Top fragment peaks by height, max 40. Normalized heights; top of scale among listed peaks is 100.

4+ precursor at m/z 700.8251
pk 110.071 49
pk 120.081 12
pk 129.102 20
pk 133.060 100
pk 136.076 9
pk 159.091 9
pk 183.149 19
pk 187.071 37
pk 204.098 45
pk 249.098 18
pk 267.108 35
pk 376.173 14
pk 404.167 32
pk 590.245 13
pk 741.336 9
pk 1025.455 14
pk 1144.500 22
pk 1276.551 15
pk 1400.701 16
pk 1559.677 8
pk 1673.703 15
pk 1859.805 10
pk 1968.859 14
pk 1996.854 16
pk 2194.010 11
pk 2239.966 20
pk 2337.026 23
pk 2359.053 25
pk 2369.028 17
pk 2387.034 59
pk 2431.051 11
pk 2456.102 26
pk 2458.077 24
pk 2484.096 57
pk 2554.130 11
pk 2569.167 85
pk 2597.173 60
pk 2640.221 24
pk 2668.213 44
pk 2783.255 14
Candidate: [Acetyl]-SHHWGYSKHNGPENWHKDFPIAN, firm
Modifications: acetylation on the N-terminus
Matched intensity: 78%
Cleavages seen: 14 of 22
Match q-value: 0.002
Observed mass: 2799.271 Da
Stretches of unproven order: S1-H2, G5-K8, H9-N10, G11-E13, K17-D18
Fragment assignments:
  133.060 y1
  204.098 y2
  267.108 b2
  404.167 b3
  590.245 b4
  1025.455 b8
  1276.551 b10
  1559.677 b13
  1673.703 b14
  1859.805 b15
  1996.854 b16
  2239.966 b18
  2387.034 b19
  2484.096 b20
  2597.173 b21
  2668.213 b22
  187.071 y2-NH3
  2194.010 y19-NH3
  249.098 b2-H2O
  1144.500 b9-H2O
  2369.028 b19-H2O
  376.173 a3
  1968.859 a16
  2359.053 a19
  2456.102 a20
  2640.221 a22
  110.071 immonium H
  120.081 immonium F
  136.076 immonium Y
  159.091 immonium W

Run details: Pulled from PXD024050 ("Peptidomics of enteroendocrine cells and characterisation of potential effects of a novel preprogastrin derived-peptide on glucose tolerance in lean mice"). Organism of origin: Mus musculus. The peptides under study were measured in the absence of a protease digestion step. The instrument was Q Exactive.